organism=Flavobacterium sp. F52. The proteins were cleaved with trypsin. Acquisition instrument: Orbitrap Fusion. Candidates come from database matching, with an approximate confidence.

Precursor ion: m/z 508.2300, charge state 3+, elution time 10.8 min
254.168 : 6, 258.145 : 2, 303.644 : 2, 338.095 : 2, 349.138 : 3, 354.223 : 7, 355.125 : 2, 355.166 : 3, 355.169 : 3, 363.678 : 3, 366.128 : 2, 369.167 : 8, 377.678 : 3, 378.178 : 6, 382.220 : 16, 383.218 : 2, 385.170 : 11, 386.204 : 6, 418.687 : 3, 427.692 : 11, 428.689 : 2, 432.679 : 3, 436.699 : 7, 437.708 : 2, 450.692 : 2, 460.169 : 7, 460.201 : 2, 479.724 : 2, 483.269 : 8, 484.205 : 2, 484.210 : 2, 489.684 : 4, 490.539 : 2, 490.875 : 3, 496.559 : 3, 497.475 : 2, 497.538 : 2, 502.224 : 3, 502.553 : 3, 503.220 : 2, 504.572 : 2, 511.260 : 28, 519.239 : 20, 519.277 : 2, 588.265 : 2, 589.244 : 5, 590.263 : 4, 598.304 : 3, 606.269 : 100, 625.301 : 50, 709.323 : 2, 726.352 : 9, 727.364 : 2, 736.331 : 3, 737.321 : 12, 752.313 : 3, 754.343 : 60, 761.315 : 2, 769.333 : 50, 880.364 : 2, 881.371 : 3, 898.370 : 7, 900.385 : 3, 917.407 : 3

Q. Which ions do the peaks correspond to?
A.
519.24: y4
606.27: y5
769.33: y6
385.17: y6^2
898.37: y7
382.22: b4
511.26: b5
625.30: b6
754.34: b7
377.68: b7^2
917.41: b8
258.15: y2-NH3
386.20: y3-H2O
588.27: y5-H2O
589.24: y5-NH3
752.31: y6-NH3
880.36: y7-H2O
736.33: b7-H2O
737.32: b7-NH3
369.17: b7-NH3^2
900.39: b8-NH3
450.69: b8-NH3^2
354.22: a4
483.27: a5
726.35: a7
502.22: parent-H2O^3
502.55: parent-NH3^3
366.13: YSD internal

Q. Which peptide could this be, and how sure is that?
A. RPGAENEYSDEQK (very strong)